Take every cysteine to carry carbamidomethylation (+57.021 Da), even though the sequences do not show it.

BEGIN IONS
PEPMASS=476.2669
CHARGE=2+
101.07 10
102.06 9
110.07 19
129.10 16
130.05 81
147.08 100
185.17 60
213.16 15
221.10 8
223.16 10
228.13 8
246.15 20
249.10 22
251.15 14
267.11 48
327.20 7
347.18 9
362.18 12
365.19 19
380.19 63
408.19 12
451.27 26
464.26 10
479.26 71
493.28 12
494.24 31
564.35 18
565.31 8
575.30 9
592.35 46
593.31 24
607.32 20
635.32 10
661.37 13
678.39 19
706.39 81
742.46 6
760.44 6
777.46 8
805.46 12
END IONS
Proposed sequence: VIEHINVQ, 0.99
PTMs: none | Chemical formula: C42H70N12O13 | Calculated mass: 950.5185 Da | Share of listed intensity explained: 88% | Cleavages seen: 5 of 7 | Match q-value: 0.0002 | Protein's organism: Caenorhabditis elegans | Measured neutral mass: 950.519 Da | Termini: one end was not made by the enzyme | Order not fixed by the main ion series: V1-I2, E3-H4
Identified fragments: {"147.08": "y1", "246.15": "y2", "213.16": "b2", "479.26": "b4", "592.35": "b5", "706.39": "b6", "805.46": "b7", "130.05": "y1-NH3", "228.13": "y2-H2O", "593.31": "y5-NH3", "185.17": "a2", "451.27": "a4", "564.35": "a5", "678.39": "a6", "777.46": "a7", "223.16": "int HI-CO", "249.10": "int EH-H2O", "251.15": "int HI", "267.11": "int EH", "327.20": "int INV", "362.18": "int IEH-H2O", "365.19": "int HIN", "380.19": "int IEH", "464.26": "int HINV", "493.28": "int IEHI", "494.24": "int EHIN", "101.07": "imm. Q", "102.06": "imm. E", "110.07": "imm. H"}

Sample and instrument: organism=Caenorhabditis elegans. Sample details: strain: syp-4::ha(ie29); gfp::cosa-1(meIs8); genotype: HA-tagged SYP-4, GFP-tagged COSA-1; material: meiotic nuclei from germline; time: young adult (48 hours after L1); medium: peptone-enriched nematode growth medium with E. coli OP50; treatment: bait: anti-HA antibody (SYP-4::HA); extract: anti-HA immunoprecipitation, in-gel digestion. Digestion enzyme: chymotrypsin.